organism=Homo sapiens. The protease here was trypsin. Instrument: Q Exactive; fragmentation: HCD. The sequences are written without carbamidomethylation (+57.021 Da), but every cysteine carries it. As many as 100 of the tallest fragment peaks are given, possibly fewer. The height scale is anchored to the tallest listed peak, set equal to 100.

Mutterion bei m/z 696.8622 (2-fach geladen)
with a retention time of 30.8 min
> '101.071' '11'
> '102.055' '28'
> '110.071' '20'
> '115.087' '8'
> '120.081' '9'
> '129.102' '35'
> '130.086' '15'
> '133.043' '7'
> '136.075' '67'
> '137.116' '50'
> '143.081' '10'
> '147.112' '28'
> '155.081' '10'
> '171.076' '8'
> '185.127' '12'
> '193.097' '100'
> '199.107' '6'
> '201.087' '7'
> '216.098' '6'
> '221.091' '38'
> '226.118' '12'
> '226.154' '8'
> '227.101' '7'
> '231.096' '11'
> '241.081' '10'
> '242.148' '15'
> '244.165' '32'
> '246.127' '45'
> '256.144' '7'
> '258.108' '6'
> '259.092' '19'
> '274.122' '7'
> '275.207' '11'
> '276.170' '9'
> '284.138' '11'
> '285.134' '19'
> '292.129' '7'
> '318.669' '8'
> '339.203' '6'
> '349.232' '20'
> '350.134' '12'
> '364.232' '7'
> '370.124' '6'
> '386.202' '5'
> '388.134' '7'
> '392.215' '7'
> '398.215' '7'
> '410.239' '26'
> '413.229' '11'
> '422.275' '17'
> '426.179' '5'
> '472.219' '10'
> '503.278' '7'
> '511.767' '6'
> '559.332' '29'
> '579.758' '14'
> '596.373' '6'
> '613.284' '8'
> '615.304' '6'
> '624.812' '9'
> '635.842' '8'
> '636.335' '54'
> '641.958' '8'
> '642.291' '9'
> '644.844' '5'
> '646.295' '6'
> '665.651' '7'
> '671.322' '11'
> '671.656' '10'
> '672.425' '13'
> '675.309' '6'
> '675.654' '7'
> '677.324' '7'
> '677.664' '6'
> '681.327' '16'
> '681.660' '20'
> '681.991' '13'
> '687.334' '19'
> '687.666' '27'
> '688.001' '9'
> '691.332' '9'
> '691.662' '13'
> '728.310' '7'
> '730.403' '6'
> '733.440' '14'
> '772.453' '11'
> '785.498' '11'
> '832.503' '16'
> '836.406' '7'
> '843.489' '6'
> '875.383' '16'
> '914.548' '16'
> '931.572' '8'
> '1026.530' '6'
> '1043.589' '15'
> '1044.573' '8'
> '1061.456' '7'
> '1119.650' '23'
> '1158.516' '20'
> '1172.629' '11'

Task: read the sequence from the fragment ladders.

The precursor, m/z 696.8622 with charge state 2+, has neutral mass 1391.710 Da.

y series, reading in from the C-terminus, initial value water plus a proton (19.018):
y1 147.112: +128.094 = K
y2 275.207: +128.095 = K
y3 422.275: +147.068 = F
y4 559.332: +137.057 = H
y5 672.425: +113.093 = L/I
y6 785.498: +113.073 = L/I
y7 914.548: +129.050 = E
y8 1043.589: +129.041 = E
y9 1172.629: +129.040 = E
Spacing between the final y ion and MH+: 220.09 = perhaps G + Y (order unknown)

Reading the b ions from the N-terminus, with a proton (1.007) as the start:
b2 221.091: +220.084 = perhaps G + Y (order unknown)
b3 350.134: +129.043 = E

Partial sequence: [gap 220.084]EEELLHFKK. I and L are not distinguished.

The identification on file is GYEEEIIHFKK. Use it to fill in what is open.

220.084: GY, 220.085 by calculation
The peptide's calculated mass is 1391.709 Da.

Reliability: 99%
Peak labels:
  193.10 a2
  136.08 immonium Y
  221.09 b2
  129.10 y1-H2O
  559.33 y4
  102.06 immonium E
  147.11 y1
  110.07 immonium H
  422.28 y3
  914.55 y7
  130.09 y1-NH3
  1043.59 y8
  672.43 y5
  350.13 b3
  1172.63 y9
  413.23 int. HFK
  275.21 y2
  785.50 y6
  120.08 immonium F
  398.22 int. IHF
  388.13 int. EEE
  364.23 int. IIH
  370.12 int. EEE-H2O